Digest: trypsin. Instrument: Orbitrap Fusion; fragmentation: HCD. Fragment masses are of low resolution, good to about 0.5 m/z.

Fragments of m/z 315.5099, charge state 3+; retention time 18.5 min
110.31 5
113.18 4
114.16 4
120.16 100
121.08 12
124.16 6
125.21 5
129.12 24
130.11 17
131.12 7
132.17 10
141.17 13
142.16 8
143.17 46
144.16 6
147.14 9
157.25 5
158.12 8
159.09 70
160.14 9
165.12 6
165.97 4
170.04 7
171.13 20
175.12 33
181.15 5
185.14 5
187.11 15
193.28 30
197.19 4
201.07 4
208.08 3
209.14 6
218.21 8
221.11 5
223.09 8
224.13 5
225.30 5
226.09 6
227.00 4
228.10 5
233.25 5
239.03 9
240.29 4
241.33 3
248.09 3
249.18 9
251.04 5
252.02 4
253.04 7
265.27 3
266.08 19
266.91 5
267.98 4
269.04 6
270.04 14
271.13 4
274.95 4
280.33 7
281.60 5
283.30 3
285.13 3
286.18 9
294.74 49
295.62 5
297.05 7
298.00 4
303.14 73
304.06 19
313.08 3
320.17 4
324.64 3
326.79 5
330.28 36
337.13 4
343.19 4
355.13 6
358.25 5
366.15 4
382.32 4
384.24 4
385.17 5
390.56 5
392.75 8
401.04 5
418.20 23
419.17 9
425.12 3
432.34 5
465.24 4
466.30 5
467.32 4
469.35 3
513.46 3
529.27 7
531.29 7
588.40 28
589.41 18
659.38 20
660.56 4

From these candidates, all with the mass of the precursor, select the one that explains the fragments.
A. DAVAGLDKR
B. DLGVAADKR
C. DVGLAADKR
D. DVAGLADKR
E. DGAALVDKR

A

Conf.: 99%
What each peak is: 158.12: y1-NH3+; 159.09: a2+; 175.12: y1+; 187.11: b2+; 266.08: y4++; 286.18: b3+; 294.74: y5++; 303.14: y2+; 330.28: y6++; 418.20: y3+; 419.17: y3+ iso1; 531.29: y4+; 588.40: y5+; 659.38: y6+; 660.56: y6+ iso1